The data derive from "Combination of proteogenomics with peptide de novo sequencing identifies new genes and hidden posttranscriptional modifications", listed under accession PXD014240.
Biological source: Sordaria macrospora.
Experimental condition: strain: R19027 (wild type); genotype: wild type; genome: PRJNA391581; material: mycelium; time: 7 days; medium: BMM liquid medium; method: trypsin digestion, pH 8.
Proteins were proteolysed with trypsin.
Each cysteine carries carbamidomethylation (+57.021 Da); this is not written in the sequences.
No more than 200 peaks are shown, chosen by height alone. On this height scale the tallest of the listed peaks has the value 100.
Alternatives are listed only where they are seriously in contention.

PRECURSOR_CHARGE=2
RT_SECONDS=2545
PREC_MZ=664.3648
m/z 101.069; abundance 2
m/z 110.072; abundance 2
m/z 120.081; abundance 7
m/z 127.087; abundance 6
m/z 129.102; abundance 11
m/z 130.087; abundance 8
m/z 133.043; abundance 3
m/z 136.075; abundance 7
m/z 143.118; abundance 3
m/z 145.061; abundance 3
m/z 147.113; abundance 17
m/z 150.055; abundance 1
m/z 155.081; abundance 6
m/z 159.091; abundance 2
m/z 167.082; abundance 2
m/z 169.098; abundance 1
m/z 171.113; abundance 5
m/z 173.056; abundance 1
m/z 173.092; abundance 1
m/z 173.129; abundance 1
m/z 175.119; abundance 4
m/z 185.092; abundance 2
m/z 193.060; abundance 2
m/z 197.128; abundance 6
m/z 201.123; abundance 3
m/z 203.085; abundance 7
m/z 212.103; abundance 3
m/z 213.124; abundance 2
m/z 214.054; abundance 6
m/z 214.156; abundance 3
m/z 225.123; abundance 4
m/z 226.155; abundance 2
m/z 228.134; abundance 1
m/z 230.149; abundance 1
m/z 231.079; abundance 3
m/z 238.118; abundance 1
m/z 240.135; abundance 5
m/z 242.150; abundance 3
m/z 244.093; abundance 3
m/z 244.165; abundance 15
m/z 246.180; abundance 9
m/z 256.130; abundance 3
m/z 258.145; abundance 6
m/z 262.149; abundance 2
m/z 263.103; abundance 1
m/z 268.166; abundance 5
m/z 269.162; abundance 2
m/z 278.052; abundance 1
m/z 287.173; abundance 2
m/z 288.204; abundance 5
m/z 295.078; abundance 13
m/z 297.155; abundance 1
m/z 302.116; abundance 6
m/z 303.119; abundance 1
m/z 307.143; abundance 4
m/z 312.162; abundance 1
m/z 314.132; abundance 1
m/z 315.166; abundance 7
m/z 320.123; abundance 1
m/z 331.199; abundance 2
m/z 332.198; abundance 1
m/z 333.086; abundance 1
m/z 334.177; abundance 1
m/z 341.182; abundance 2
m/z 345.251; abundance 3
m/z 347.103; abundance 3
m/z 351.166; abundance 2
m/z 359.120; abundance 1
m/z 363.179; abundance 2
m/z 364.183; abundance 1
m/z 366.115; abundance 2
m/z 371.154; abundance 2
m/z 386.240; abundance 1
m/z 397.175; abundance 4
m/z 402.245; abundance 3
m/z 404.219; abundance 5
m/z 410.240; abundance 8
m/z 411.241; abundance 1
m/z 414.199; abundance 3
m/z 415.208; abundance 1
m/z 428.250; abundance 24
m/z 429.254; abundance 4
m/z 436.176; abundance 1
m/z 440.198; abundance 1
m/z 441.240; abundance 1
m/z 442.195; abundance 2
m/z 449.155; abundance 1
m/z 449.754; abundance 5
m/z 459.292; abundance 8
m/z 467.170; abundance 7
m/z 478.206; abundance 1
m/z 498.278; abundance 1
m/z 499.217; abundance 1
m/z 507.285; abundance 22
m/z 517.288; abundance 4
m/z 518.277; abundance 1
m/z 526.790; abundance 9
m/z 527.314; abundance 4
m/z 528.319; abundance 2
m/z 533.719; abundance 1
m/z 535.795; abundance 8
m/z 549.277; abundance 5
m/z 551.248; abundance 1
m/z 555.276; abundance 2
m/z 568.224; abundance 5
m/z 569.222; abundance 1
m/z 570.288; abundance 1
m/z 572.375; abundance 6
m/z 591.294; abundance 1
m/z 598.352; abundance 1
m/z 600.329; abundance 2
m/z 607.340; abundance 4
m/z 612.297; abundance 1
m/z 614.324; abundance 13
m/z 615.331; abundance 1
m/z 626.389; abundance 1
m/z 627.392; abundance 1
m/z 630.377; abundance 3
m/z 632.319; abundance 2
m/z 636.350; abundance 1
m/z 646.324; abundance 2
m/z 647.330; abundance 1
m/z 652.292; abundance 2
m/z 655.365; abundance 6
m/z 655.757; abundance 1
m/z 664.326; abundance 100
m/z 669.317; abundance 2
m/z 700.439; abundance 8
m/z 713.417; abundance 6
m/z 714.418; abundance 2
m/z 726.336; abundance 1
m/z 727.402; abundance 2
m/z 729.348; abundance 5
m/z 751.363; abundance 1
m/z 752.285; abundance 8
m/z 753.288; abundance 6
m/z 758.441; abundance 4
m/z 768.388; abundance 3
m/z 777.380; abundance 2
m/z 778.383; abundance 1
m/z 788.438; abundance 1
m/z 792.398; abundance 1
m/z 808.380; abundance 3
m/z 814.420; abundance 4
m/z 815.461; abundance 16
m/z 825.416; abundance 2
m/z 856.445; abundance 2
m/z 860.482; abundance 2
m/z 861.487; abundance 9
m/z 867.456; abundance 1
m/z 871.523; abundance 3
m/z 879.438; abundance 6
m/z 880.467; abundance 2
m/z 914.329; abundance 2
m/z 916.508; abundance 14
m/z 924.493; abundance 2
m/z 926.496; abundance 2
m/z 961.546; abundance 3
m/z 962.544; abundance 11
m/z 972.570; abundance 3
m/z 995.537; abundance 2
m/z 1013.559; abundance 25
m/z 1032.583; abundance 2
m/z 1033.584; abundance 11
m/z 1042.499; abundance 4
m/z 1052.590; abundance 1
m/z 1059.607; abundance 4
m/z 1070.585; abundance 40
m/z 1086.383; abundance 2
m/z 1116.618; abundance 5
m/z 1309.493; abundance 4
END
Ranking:
- SGIGPTDQLNVVK	99%
Modified residues: none; Molecular formula: C57H98N16O20; Mass error: +0.5 ppm; Bonds covered: 11 of 12; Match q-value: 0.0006; Protein: Glucose-methanol-choline oxidoreductase N-terminal domain-containing protein (SMACR_08924, A0A8S8ZIN3); Neutral mass: 1326.715 Da; Order taken from the database: S1-G2
Explained peaks:
129.102	y1-H2O
130.087	y1-NH3
145.061	b2
147.113	y1
228.134	int(GIG)
230.149	a3
238.118	int(GPT-H2O)
240.135	b3-H2O
246.180	y2
256.130	int(GPT)
258.145	b3
268.166	int(IGP)
287.173	a4
297.155	b4-H2O
314.132	int(PTD)
315.166	b4
345.251	y3
371.154	int(GPTD)
442.195	int(PTDQ)
449.754	y8-H2O^2
459.292	y4
498.278	y9-H2O^2
507.285	y9^2
526.790	y10-H2O^2
535.795	y10^2
555.276	int(PTDQL)
572.375	y5
655.365	precursor-H2O^2
669.317	int(PTDQLN)
700.439	y6
815.461	y7
916.508	y8
1013.559	y9
1070.585	y10
Further peaks fit a co-eluting peptide: M[Oxidation]M[Oxidation]ATFSVVPSPK [z=2] - y2 244.165, b2 295.078, y3 331.199, b3 366.115, y4 428.250, y6 626.389, y7 713.417, y8 860.482